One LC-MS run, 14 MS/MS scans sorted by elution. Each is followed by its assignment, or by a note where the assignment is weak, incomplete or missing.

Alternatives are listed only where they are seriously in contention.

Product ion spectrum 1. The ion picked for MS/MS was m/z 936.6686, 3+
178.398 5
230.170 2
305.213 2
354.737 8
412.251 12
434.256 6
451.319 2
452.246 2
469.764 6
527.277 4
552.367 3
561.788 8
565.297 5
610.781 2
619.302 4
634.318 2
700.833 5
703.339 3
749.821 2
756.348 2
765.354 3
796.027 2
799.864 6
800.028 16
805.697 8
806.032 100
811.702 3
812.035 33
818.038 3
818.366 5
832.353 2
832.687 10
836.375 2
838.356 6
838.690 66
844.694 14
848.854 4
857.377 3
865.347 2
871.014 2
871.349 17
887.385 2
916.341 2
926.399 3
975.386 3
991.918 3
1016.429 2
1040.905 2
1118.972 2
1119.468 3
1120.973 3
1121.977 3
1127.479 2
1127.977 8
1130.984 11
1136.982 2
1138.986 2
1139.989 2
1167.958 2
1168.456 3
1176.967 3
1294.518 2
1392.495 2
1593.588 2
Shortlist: none found
Precursor neutral mass: 2806.984 Da

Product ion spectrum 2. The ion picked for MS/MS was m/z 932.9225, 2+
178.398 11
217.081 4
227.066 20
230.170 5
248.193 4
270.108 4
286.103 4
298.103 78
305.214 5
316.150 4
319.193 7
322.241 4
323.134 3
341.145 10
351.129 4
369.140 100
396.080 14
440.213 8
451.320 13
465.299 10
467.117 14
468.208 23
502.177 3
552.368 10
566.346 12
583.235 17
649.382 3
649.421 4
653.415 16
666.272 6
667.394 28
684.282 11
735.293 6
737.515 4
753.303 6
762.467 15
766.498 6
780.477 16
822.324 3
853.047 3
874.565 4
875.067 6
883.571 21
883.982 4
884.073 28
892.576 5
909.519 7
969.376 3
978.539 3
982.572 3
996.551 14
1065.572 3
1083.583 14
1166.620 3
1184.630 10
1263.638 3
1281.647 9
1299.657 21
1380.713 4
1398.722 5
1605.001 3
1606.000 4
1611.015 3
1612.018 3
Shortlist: none found
Precursor neutral mass: 1863.830 Da

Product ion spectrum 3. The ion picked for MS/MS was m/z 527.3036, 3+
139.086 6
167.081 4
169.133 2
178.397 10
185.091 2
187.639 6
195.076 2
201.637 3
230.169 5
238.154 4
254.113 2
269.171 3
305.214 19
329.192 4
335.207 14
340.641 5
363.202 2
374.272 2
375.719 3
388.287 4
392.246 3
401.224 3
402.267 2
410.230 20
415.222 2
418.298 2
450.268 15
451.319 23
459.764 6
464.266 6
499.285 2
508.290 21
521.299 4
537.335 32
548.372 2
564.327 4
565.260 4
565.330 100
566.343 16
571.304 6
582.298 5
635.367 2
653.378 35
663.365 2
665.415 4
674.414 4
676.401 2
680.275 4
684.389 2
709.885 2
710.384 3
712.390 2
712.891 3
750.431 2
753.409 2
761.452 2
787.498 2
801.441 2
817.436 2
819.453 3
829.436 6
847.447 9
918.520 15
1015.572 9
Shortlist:
#1 [+304.2071]-VHTSTPSDK[+304.2071] (40%)
#2 another sequence or form (60%)
Precursor neutral mass: 1578.889 Da
Ion assignments:
653.38 y3
451.32 y1
305.21 tag ion
566.34 y2
464.27 b6++
521.30 p-H2O+++
375.72 y4++
635.37 y3-H2O
750.43 y4

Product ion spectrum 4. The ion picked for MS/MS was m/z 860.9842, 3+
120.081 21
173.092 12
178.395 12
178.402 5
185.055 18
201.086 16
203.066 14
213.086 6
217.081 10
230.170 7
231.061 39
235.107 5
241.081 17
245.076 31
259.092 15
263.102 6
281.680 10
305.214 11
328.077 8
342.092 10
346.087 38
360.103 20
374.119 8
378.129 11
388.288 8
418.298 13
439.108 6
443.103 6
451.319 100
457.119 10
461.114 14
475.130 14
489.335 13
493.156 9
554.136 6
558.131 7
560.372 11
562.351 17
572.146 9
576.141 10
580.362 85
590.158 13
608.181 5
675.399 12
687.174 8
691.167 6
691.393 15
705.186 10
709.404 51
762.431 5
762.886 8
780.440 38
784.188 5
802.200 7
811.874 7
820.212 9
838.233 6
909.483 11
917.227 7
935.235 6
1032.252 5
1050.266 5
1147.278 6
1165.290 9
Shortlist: no peptide assigned
Precursor neutral mass: 2579.931 Da

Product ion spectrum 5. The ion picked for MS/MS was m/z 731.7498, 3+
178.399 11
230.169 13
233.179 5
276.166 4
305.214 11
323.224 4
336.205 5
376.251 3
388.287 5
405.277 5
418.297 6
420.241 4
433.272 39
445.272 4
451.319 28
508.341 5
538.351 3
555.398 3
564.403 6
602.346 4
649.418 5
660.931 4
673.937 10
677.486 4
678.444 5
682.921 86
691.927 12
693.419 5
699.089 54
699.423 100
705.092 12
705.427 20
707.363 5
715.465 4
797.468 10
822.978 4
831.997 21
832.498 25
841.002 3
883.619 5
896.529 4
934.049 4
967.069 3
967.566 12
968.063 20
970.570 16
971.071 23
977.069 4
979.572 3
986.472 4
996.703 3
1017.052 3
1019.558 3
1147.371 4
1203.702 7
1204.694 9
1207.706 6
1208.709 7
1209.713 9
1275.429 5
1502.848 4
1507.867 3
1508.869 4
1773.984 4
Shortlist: no confident match
Precursor neutral mass: 2192.228 Da

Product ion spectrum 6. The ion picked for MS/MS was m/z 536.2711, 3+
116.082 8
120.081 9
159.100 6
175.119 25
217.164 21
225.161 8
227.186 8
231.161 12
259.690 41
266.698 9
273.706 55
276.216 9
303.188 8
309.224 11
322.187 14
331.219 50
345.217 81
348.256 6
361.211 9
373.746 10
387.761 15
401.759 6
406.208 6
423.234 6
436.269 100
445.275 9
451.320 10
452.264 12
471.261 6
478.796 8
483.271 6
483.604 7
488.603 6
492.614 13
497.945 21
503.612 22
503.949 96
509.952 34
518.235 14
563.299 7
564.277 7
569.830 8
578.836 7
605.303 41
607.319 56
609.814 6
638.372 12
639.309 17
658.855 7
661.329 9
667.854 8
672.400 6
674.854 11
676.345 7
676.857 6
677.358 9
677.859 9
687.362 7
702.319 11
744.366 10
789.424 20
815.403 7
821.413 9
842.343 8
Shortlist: no peptide assigned
Precursor neutral mass: 1605.791 Da

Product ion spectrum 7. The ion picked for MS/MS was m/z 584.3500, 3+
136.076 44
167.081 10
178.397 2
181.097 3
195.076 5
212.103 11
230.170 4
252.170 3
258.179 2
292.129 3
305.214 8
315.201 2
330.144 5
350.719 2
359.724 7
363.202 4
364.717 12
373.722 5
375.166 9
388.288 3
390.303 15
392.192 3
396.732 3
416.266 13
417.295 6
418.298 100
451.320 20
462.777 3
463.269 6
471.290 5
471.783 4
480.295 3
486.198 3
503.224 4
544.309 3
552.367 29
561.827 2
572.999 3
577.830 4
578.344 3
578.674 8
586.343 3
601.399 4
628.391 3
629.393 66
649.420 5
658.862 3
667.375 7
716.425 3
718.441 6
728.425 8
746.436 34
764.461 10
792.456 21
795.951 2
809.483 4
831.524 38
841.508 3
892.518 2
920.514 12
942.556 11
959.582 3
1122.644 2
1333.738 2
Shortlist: no peptide assigned
Precursor neutral mass: 1750.028 Da

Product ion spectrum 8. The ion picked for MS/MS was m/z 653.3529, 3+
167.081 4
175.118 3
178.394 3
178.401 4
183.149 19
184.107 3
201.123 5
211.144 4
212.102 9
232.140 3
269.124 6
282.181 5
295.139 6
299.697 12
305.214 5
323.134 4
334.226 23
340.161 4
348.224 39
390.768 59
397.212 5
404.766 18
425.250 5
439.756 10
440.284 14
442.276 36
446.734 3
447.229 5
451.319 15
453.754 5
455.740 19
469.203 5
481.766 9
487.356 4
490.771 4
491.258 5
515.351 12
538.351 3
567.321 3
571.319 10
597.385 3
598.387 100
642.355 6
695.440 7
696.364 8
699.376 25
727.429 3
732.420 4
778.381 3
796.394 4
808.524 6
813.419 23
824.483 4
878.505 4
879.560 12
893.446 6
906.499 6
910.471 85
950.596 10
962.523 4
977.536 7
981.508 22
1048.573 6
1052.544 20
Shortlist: unknown
Precursor neutral mass: 1957.037 Da

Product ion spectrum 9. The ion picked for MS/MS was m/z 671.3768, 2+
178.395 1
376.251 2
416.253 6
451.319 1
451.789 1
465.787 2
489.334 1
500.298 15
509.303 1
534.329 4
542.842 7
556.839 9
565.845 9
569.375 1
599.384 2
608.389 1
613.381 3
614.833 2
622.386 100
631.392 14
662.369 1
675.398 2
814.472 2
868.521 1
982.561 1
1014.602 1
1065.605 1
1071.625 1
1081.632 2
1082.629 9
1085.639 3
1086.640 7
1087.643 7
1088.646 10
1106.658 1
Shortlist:
#1 [+304.2071]-ALGERVS[+79.9663]IL (95%)
Modified residues: a TMTpro tag on the N-terminus and phosphorylation on S7
Molecular formula: C50[13C]7H102N13[15N]2O19P
Explained intensity: 61%
Bond coverage: 5 of 8
Species: Homo sapiens
Precursor neutral mass: 1340.739 Da
Ion assignments:
622.39 p-H3PO4++
500.30 b7-H3PO4++
556.84 b8-H3PO4++
416.25 b5++
376.25 b1
675.40 b4
465.79 b6++
814.47 b5-NH3
569.38 y5-H3PO4
868.52 y8-H3PO4
489.33 b2
662.37 p-H2O++

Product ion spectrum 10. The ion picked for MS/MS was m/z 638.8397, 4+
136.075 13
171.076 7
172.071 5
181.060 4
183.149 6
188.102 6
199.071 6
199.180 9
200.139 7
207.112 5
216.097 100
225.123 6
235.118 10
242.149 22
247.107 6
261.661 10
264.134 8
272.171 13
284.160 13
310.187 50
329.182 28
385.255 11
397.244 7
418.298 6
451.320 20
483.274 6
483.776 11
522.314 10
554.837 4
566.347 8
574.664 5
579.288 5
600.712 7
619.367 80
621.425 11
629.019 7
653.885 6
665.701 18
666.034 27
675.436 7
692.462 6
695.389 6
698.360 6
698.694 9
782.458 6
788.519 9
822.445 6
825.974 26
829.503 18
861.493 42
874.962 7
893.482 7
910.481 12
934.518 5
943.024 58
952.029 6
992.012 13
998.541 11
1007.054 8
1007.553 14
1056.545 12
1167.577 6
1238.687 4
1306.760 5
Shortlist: no peptide assigned
Precursor neutral mass: 2551.330 Da

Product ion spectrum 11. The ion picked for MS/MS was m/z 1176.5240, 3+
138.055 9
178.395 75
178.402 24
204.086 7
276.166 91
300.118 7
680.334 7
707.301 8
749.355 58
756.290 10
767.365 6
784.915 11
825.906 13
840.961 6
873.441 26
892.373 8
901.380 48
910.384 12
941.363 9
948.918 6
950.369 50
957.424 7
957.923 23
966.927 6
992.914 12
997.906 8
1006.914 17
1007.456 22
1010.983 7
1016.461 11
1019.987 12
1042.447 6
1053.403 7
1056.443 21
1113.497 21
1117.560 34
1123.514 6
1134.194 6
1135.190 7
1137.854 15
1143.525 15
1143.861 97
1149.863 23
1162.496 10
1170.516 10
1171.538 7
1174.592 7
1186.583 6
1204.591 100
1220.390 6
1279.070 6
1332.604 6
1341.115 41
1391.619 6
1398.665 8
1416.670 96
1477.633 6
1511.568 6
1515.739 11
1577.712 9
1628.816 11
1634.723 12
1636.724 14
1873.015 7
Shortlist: unidentified
Precursor neutral mass: 3526.550 Da

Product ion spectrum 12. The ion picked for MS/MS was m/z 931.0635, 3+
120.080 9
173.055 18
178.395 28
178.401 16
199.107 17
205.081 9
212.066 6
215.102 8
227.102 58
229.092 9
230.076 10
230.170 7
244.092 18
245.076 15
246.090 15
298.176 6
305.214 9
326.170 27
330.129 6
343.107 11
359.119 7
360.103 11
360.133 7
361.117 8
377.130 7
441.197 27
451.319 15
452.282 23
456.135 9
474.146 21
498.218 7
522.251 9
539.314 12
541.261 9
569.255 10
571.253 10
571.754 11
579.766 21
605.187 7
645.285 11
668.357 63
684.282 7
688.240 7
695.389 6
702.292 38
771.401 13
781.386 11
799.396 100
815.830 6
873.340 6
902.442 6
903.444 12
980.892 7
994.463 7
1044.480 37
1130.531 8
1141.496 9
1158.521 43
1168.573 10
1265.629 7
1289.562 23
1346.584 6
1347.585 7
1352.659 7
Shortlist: no reliable match
Precursor neutral mass: 2790.169 Da

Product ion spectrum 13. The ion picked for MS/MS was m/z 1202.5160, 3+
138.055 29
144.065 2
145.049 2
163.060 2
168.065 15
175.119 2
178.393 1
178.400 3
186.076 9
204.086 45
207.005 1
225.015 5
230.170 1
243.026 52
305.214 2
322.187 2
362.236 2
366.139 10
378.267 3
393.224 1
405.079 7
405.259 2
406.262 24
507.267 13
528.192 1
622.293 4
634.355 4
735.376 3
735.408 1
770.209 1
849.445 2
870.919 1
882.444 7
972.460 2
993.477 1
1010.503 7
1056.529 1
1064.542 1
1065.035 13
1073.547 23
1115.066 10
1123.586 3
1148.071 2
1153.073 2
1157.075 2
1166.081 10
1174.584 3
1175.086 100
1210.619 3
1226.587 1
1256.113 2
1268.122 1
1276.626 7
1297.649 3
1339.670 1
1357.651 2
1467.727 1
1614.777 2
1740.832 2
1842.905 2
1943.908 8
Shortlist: unassigned
Precursor neutral mass: 3604.526 Da

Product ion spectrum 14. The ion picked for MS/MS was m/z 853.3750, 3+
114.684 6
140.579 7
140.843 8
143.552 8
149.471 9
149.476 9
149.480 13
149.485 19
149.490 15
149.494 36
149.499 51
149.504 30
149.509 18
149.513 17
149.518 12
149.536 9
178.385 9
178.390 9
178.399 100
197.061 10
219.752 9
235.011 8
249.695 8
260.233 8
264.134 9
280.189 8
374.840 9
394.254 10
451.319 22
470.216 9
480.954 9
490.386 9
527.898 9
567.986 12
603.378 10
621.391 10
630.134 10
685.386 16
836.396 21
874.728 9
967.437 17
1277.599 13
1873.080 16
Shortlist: unassigned
Precursor neutral mass: 2557.103 Da

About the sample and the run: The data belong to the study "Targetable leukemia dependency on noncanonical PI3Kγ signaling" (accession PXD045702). The biological material was derived from Homo sapiens. Recorded for this sample: extract: phosphopeptide enrichment (Fe-NTA). Cleavage enzyme: trypsin. The instrument in this experiment was Orbitrap Fusion Lumos; ions were fragmented by HCD.